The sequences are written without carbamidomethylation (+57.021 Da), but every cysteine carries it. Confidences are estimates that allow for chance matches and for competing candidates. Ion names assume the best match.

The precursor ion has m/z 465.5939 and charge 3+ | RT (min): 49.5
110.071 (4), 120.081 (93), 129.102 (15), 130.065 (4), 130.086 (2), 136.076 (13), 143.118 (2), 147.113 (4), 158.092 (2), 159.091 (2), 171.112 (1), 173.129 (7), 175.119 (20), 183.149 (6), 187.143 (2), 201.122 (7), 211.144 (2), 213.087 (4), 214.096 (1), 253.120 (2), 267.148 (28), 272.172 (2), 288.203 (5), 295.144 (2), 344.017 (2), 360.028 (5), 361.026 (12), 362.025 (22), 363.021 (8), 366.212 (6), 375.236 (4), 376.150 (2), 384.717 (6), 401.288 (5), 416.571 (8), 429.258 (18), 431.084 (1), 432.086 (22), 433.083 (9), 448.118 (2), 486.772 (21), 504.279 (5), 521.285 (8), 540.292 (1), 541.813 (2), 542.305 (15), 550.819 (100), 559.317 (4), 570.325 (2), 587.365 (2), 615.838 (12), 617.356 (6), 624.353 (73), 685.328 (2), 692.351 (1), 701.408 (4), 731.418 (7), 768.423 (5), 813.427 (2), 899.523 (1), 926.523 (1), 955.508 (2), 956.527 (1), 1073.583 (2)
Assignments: 120.081 imm F, 158.092 y1-NH3, 159.091 imm W, 175.119 y1, 267.148 a2, 288.203 y2, 295.144 b2, 401.288 y3, 416.571 y9(3+), 429.258 y6(2+), 486.772 y7(2+), 541.813 y8-H2O(2+), 542.305 y8-NH3(2+), 550.819 y8(2+), 587.365 y4, 615.838 y9-NH3(2+), 624.353 y9(2+), 701.408 y5, 955.508 y7-NH3
Call: FFKDRNWLLR [almost certain, 99%]
Modifications: none
Precursor mass error: -1.4 ppm
Explained intensity: 64%
Protein match: tRNA N(3)-cytidine methyltransferase METTL8, mitochondrial (METTL8, Q9H825)
Position in protein: 100-109
Organism: Homo sapiens

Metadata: Organism of origin: Homo sapiens. enzyme=trypsin. The spectra were recorded with HCD fragmentation.